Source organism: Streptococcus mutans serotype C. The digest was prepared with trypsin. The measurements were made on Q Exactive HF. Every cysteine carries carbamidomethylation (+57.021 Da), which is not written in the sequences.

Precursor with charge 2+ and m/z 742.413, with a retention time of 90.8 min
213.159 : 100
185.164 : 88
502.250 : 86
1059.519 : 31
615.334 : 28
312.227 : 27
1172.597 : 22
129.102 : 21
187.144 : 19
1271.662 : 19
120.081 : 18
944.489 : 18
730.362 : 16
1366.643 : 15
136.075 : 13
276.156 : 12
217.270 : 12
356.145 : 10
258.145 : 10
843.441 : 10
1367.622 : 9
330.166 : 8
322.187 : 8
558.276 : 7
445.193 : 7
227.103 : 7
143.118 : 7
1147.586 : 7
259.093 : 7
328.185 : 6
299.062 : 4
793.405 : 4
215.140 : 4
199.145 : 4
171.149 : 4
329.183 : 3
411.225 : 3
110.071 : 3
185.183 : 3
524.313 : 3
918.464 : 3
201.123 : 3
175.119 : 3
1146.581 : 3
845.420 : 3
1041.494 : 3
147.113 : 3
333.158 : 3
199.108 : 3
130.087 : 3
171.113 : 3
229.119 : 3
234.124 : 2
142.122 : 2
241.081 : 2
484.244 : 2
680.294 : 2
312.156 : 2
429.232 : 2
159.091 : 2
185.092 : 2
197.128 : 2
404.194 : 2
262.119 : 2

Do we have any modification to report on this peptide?
None to report.

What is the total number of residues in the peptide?
It has 13 residues.

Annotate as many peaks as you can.
147.11,y1 +K
276.16,y2 +E
502.25,y4 +PE
615.33,y5 +L
730.36,y6 +D
843.44,y7 +I
944.49,y8 +T
1059.52,y9 +D
1172.60,y10 +L
1271.66,y11 +V
213.16,b2 +LV
312.23,b3 +V
129.10,y1-H2O
130.09,y1-NH3
258.15,y2-H2O
484.24,y4-H2O
1041.49,y9-H2O
185.16,a2
171.15,internal-VV-CO
187.14,internal-TI-CO
197.13,internal-TI-H2O
199.11,internal-PE-CO
199.15,internal-VV
201.12,internal-LD-CO
215.14,internal-TI
227.10,internal-PE
229.12,internal-LD
241.08,internal-EE-H2O
259.09,internal-EE
312.16,internal-LDT-H2O
328.19,internal-VLD
330.17,internal-LDT
356.15,internal-PEE
429.23,internal-VLDT
445.19,internal-DTID

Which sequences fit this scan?
LVVLDTIDLPEEK (99%)

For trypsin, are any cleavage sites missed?
Missed cleavages: none.

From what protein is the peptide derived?
Ribose-phosphate pyrophosphokinase 1 (prs1, Q8DWM2), residues 273 to 285.